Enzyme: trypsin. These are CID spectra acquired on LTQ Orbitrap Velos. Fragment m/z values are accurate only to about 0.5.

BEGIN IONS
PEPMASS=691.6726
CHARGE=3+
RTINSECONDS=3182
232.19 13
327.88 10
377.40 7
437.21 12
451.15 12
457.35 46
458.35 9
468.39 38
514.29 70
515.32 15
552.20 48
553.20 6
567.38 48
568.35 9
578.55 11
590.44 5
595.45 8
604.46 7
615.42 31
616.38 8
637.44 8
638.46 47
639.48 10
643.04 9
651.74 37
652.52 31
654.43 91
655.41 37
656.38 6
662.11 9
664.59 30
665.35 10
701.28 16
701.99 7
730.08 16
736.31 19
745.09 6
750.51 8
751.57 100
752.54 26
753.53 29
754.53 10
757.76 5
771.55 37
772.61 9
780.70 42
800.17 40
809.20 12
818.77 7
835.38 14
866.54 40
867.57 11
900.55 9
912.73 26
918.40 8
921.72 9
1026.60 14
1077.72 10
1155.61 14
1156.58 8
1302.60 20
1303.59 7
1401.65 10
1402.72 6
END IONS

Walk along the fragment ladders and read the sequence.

Precursor: m/z 691.6726; charge: 3+; neutral mass: 2071.996 Da.

The y-ion series, read from the C-terminus, with a start of 19.018 (water plus a proton):
y2 232.19: +213.17 = tentatively G + R, or N + V, order unknown
y4 457.35: +225.16 = tentatively P + Q, order unknown
y5 514.29: +56.94 = G
y6 615.42: +101.13 = T
y? 771.55: +156.13 = tentatively R, or G + V, order unknown
y? 918.40: +146.85 = a gap consistent with F, or M(+15.99)
Step from the final y ion to the whole peptide (MH+): 1154.60 = an unresolved gap

b ions in order from the N-terminus, measured from a proton (1.007):
b1 468.39: +467.38 = Y with the terminal +304.21
b2 567.38: +98.99 = V
b3 638.46: +71.08 = A
b4 751.57: +113.11 = L/I
b5 866.54: +114.97 = D
b6 1026.60: +160.06 = C(+57.02)
b7 1155.61: +129.01 = E
b8 1302.60: +146.99 = a gap consistent with F, or M(+15.99)
b9 1401.65: +99.05 = V

Joining the ladders at b 1401.65 and y 615.42: 56.94 = G

Result: [+304.2054]-YVALDC[+57.0215]E{146.99}VGTG{225.16}{213.17}, incomplete where a mass is shown. Leu and Ile weigh the same, so both are written L.

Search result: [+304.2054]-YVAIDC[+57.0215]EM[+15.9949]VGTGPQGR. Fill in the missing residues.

- M[+15.9949]: calculated 147.035, observed 146.99
- PQ: calculated 225.111, observed 225.16
- GR: calculated 213.123, observed 213.17
The whole peptide comes to 2071.997 Da, against 2071.996 measured.

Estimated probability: 0.99
Annotation: y2 (232.19) | y8-H2O²⁺ (377.40) | y4 (457.35) | y4 M+1 (458.35) | b1 (468.39) | y5 (514.29) | y5 M+1 (515.32) | b2 (567.38) | b2 M+1 (568.35) | b7²⁺ (578.55) | y11-H2O²⁺ (595.45) | y11²⁺ (604.46) | y6 (615.42) | y6 M+1 (616.38) | b3 (638.46) | b3 M+1 (639.48) | b8-H2O²⁺ (643.04) | b8²⁺ (651.74) | y7-H2O (654.43) | y7-H2O M+1 (655.41) | y12²⁺ (662.11) | b9²⁺ (701.28) | b10²⁺ (730.08) | y14-H2O²⁺ (745.09) | b4 (751.57) | b4 M+1 (752.54) | y8 (771.55) | y8 M+1 (772.61) | b11²⁺ (780.70) | b12-H2O²⁺ (800.17) | b12²⁺ (809.20) | b5 (866.54) | b5 M+1 (867.57) | y9-H2O (900.55) | b14-H2O²⁺ (912.73) | y9 (918.40) | b14²⁺ (921.72) | b6 (1026.60) | b7 (1155.61) | b7 M+1 (1156.58) | b8 (1302.60) | b8 M+1 (1303.59) | b9 (1401.65) | b9 M+1 (1402.72)